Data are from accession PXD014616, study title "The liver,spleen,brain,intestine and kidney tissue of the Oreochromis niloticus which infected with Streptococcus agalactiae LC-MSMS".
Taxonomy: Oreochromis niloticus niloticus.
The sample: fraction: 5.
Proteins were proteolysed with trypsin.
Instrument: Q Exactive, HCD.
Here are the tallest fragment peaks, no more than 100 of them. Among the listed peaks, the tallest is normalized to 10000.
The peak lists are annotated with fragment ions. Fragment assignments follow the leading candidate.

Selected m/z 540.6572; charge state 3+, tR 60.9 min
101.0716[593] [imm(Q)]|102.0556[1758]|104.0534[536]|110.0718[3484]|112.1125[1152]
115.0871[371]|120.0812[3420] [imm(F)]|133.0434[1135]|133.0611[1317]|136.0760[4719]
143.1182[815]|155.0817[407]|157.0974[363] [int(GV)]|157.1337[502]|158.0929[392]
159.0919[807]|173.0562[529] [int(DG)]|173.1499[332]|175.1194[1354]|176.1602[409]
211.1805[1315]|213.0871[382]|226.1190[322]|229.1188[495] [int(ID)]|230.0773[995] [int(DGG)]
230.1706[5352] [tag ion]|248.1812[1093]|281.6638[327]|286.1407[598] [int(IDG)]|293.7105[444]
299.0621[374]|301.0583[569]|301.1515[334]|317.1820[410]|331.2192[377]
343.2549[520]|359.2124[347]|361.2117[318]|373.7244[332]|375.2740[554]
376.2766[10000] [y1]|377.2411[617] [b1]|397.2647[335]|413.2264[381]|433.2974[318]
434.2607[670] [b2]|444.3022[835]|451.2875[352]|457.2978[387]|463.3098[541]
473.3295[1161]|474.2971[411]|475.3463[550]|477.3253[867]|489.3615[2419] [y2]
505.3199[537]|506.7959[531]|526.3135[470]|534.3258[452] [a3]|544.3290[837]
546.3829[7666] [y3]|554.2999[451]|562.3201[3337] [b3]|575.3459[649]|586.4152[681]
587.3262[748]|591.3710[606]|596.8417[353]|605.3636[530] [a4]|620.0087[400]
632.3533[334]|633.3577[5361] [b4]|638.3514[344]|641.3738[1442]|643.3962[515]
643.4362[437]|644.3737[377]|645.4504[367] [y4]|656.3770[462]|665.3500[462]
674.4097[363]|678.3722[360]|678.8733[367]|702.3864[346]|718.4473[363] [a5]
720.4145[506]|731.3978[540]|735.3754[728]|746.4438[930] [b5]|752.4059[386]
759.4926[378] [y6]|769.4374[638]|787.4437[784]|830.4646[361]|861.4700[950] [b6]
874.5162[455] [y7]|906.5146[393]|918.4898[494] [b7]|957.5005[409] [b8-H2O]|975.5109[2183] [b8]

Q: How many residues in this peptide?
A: Its length is 12 residues.

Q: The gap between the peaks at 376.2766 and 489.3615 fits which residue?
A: The residue matching the gap of 113.0849 is leucine or isoleucine (L/I), residue mass 113.0841.

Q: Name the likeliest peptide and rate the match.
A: [+229.1629]-FGQAIDGGVGIK[+229.1629] 0.99